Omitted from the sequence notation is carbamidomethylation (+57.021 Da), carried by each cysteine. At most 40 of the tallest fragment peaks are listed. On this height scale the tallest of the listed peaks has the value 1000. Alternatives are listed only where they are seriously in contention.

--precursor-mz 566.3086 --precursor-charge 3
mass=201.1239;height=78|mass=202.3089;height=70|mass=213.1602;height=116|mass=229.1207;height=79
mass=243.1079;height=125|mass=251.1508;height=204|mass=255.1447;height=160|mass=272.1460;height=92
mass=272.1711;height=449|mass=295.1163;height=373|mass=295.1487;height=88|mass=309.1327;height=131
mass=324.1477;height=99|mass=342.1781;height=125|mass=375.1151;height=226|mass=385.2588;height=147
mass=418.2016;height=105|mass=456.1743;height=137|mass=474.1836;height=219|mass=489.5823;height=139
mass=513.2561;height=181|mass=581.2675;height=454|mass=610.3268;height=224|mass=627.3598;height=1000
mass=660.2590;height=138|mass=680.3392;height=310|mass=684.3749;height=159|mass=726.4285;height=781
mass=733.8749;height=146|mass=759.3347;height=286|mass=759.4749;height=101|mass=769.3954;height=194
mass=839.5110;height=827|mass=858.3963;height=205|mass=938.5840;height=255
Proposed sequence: VSGDDVWVLVNQIPR - 0.99
Mods: none | Calculated mass: 1695.8944 Da | Precursor mass error: +5.6 ppm | Cleavages seen: 7 of 14 | Precursor neutral mass: 1695.904 Da | Stretches of unproven order: V1-D5, V6-W7, N11-Q12, P14-R15
Identified fragments:
y5+	627.3598
y7+	839.5110
y6+	726.4285
y2+	272.1711
b7+	759.3347
y8+	938.5840
int(SGDD)	375.1151
y5-NH3+	610.3268
b5+	474.1836
b8+	858.3963
y2-NH3+	255.1447
y3+	385.2588
b5-H2O+	456.1743
int(VNQ)	342.1781
int(NQ)	243.1079
int(VL)	213.1602

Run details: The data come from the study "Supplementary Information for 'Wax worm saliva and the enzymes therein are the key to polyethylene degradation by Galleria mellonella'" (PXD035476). The origin of the sample is Galleria mellonella. Sample conditions: material: saliva; time: larva; medium: beeswax. Digestion of the proteins employed trypsin. Mass spectrometer: Q Exactive HF.